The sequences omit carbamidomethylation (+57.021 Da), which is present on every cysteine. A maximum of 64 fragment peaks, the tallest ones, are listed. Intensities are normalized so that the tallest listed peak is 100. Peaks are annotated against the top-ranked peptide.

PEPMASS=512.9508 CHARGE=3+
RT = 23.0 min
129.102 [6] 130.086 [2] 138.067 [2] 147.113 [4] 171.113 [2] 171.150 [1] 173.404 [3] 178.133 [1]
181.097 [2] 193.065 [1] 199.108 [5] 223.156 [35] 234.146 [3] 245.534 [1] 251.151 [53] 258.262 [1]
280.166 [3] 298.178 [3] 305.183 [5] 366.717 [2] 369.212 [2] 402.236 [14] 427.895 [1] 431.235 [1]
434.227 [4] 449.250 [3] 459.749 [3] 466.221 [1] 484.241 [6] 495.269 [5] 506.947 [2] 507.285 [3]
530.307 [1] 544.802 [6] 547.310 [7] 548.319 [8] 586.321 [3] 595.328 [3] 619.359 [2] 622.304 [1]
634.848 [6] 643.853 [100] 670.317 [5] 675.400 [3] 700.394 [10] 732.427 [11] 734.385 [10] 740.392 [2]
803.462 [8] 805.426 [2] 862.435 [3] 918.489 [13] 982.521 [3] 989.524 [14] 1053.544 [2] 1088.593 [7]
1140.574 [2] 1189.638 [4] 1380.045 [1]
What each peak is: 643.853 is y13++; 251.151 is b2; 223.156 is a2; 989.524 is y10; 402.236 is y8++; 918.489 is y9; 732.427 is y7; 700.394 is y14++; 734.385 is b7; 803.462 is y8; 548.319 is b5; 547.310 is y5; 1088.593 is y11; 484.241 is PTVAD internal; 544.802 is y11++; 634.848 is y13-H2O++; 129.102 is y1-H2O; 305.183 is y3; 495.269 is y10++; 199.108 is PT internal; 147.113 is y1; 1189.638 is y12; 434.227 is y4; 449.250 is b4; 595.328 is y12++; 280.166 is PTV-H2O internal; 234.146 is y2; 507.285 is p-H2O+++ isotope; 675.400 is y6; 862.435 is b9; 298.178 is PTV internal; 586.321 is y12-H2O++; 459.749 is y9++; 366.717 is y7++; 805.426 is b8; 619.359 is b6; 506.947 is p-H2O+++; 181.097 is PT-H2O internal; 369.212 is PTVA internal; 171.113 is VA internal; 130.086 is y1-NH3; 530.307 is b5-H2O
Interpretation: HLPTVADAGKIEASK
Posterior probability: 99%
Modifications: none | Precursor mass error: -0.1 ppm | Bond coverage: 14 of 14 | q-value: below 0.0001 | From protein: Uncharacterized protein (FEAC_09450, A0A0D8FVC6) | Protein positions: 660-674 | Protein's organism: Ferrimicrobium acidiphilum | Precursor neutral mass: 1535.831 Da | Order not shown by the fragments: none

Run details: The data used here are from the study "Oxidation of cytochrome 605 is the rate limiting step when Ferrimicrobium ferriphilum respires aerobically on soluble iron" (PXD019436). The sample material stems from Ferrimicrobium acidiphilum DSM 19497. Experimental condition: strain: DSM 19497; material: cells. Protease used: trypsin. Acquired on Orbitrap Fusion with HCD.